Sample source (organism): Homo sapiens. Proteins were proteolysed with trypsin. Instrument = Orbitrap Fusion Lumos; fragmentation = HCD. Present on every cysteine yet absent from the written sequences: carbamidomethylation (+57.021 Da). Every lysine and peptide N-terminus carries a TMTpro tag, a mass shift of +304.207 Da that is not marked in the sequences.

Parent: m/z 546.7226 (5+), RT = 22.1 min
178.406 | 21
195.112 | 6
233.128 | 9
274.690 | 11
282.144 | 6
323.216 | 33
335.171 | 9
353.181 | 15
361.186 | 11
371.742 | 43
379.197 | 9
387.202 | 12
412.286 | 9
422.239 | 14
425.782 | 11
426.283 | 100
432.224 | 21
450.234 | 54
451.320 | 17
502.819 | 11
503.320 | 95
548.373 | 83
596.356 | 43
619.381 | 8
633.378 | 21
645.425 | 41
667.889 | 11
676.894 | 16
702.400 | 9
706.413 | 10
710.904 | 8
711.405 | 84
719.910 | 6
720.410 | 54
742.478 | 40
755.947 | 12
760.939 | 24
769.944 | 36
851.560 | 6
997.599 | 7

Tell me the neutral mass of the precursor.
It comes to 2728.577 Da, via (m/z − 1.00728) × 5.

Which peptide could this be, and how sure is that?
NKPGPYSSVPPPSAPPPK (confidence 99%)

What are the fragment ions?
451.320 [y1], 548.373 [y2], 274.690 [y2++], 645.425 [y3], 323.216 [y3++], 742.478 [y4], 371.742 [y4++], 997.599 [y7], 596.356 [y9++], 851.560 [b2], 426.283 [b2++], 503.320 [b4++], 633.378 [b6++], 676.894 [b7++], 720.410 [b8++], 769.944 [b9++], 667.889 [b7-H2O++], 711.405 [b8-H2O++], 760.939 [b9-H2O++], 195.112 [int(PP)], 282.144 [int(PPS)], 353.181 [int(PPSA)], 379.197 [int(PPPS)], 450.234 [int(PPPSA)]

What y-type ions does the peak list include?
y1, y2, y3, y4, y7 and y9.

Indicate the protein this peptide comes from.
Nucleolar and coiled-body phosphoprotein 1 (NOLC1, Q14978), residues 284 to 301.

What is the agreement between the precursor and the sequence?
The mass error is +1.2 ppm, as the calculated m/z is 546.7220.

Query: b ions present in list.
b2, b4, b6, b7, b8 and b9.